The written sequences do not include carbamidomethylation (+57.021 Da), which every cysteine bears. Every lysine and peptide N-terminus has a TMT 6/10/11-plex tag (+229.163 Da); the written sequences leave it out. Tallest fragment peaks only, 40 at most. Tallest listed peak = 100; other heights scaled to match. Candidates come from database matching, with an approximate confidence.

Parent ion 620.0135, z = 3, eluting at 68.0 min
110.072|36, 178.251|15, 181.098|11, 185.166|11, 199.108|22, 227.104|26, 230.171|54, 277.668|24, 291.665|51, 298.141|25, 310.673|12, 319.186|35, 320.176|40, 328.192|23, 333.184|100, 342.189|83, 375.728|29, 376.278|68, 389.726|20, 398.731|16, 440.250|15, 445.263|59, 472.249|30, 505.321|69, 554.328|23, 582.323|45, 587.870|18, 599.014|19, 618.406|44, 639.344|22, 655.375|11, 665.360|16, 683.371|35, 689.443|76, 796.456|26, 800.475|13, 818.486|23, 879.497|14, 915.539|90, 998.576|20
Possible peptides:
- TNHTIM[Oxidation]PEALEK [near certain, 99%]
Formula: C75[13C]8H138N18[15N]2O25S
Monoisotopic mass: 1857.0072 Da
Share of listed intensity explained: 80%
Protein: Alpha-1,4 glucan phosphorylase (Dhaf_3199, B8G1G6)
Protein positions: 355-366
Neutral mass: 1857.019 Da
Residues the ladder does not order: T1-N2
Annotation: 333.18: b4-H2O²⁺; 915.54: y6; 342.19: b4²⁺; 689.44: y4; 505.32: y2; 376.28: y1; 445.26: b2; 230.17: whole tag; 291.67: b3²⁺; 582.32: b3; 618.41: y3; 110.07: immonium H; 683.37: b4; 472.25: b6²⁺; 796.46: b5; 227.10: int. PE; 298.14: int. PEA; 818.49: y5; 554.33: a3; 199.11: int. PE-CO; 389.73: b5-H2O²⁺; 998.58: y7-CH4SO; 665.36: b4-H2O; 398.73: b5²⁺; 879.50: b6-CH4SO; 800.48: y5-H2O; 655.38: a4

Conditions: The sample was prepared from Desulfitobacterium hafniense DCB-2. Sample conditions: strain: DCB-2; material: cells; extract: OFF-Gel peptide fraction; fraction: 05. Digest: trypsin. The peptide ions were fragmented by HCD; the mass spectrometer was Orbitrap Fusion Lumos.